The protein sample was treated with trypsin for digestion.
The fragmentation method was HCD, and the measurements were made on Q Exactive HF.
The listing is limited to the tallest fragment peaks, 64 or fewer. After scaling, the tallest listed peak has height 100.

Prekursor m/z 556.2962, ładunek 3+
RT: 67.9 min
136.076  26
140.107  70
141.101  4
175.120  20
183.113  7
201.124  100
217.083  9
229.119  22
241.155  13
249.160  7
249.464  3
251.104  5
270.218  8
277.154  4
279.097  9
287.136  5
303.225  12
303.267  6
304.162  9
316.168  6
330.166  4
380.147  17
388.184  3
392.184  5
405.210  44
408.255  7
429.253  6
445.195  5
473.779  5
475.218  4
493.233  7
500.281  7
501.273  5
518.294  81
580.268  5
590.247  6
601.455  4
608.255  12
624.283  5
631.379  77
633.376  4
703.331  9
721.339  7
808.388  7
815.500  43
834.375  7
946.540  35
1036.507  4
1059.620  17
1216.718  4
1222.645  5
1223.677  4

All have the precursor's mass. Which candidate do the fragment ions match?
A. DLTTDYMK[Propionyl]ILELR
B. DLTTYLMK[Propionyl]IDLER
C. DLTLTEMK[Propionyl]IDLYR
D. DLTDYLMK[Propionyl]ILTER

Choose D, DLTDYLMK[Propionyl]ILTER. Totals of matched b and y ions: 3 for A, 4 for B, 3 for C and 16 for D.

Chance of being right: 0.90
Fragment matches: 136.076 imm(Y), 175.120 y1, 201.124 a2, 217.083 internal TD, 229.119 b2, 249.160 internal YL-CO, 251.104 internal DY-CO, 277.154 internal YL, 279.097 internal DY, 287.136 y2-NH3, 304.162 y2, 316.168 internal MK[Propionyl], 330.166 b3, 380.147 internal TDY, 388.184 y3-NH3, 392.184 internal DYL, 405.210 y3, 408.255 y6^2, 429.253 internal LMK[Propionyl], 445.195 b4, 473.779 y7^2, 493.233 internal LTDY, 500.281 y4-H2O, 501.273 y4-NH3, 518.294 y4, 590.247 b5-H2O, 608.255 b5, 631.379 y5, 703.331 b6-H2O, 721.339 b6, 815.500 y6, 834.375 b7-H2O, 946.540 y7, 1036.507 b8, 1059.620 y8